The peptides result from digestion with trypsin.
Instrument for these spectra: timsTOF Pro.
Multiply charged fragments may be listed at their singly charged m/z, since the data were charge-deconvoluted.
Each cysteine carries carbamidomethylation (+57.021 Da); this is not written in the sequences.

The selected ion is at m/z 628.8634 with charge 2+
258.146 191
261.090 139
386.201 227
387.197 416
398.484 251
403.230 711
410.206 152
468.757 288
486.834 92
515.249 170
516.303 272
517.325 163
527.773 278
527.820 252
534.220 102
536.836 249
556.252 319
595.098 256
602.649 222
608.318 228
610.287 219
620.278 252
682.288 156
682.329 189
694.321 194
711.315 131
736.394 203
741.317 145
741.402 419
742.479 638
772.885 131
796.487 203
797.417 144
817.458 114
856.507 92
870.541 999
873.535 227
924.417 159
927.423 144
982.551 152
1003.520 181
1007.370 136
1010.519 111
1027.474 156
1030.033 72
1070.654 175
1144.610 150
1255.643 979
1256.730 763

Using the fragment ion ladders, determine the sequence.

Precursor m/z 628.8634, charge 2+, neutral mass 1255.712 Da.

The y-ion series, read from the C-terminus, with a start of 19.018 (water plus a proton):
y? 403.230: +384.212 = an unread stretch
y? 742.479: +339.249 = an unread stretch
y? 870.541: +128.062 = Q
y? 1070.654: +200.113 = a mass that would fit L/I + S, or T + V
From: last y ion; to: whole peptide (MH+); difference: 186.07 = a mass that would fit W, or A + D, or E + G

b fragments, read from the N-terminus, starting with one proton (1.007):
b? 515.249: +514.242 = an unread stretch
b? 741.402: +226.153 = a mass that would fit L/I + L/I
b? 982.551: +241.149 = a mass that would fit L/I + Q
MH+ - H2O - last b ion: 256.16 = a mass that would fit K + Q

Across the two ladders, b 741.402 to the complement of y 403.230: 113.09 = L/I
Across the two ladders, b 982.551 to the complement of y 403.230: 128.05 = Q

Partial sequence: [186.07 Da][200.113 Da]Q[226.153 Da]LQ[256.16 Da]. Leu and Ile weigh the same, so both are written L.

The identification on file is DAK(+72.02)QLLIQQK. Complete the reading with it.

The gap of 186.07 is DA, calculated 186.064.
The gap of 200.113 is K(+72.02), calculated 200.116.
The gap of 226.153 is LL, calculated 226.168.
The gap of 256.16 is QK, calculated 256.154.
The peptide's calculated mass is 1255.714 Da.

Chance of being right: 85%
Ions assigned: y3 = 403.230 | y6 = 742.479 | y7 = 870.541 | y8 = 1070.654 | b4 = 515.249 | b6 = 741.402 | b8 = 982.551 | y2-NH3 = 258.146 | y3-NH3 = 386.201